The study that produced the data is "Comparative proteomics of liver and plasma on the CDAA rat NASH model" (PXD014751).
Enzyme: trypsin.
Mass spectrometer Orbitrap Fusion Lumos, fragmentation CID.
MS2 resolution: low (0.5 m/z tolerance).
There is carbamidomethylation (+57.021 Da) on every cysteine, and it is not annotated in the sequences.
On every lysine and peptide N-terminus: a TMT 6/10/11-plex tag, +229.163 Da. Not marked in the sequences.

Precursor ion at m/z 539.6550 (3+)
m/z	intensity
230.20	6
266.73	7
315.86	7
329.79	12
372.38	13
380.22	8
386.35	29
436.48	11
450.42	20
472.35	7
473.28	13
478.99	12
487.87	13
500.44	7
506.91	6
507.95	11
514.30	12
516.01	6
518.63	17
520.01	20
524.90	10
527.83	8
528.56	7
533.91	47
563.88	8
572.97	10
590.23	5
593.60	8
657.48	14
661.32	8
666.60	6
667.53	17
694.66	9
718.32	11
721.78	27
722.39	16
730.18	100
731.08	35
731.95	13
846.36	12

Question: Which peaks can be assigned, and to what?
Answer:
533.91: precursor-H2O+++
386.35: b3++
721.78: b10++
450.42: b4++
657.48: b9++
514.30: b6++
846.36: y8
478.99: b5++
329.79: b2++
718.32: y7
593.60: b8++
661.32: y6
506.91: y10-H2O++
516.01: y10++
590.23: y5

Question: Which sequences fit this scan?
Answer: KAIQGAGTQER, 0.99

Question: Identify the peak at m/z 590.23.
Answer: Assignment for m/z 590.23: y5, i.e. the last 5 residues (GTQER), charge 1+.

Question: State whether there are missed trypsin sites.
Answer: The sequence shows 1: after K1.

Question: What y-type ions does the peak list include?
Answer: y5, y6, y7, y8 and y10.

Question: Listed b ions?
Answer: b2, b3, b4, b5, b6, b8, b9 and b10.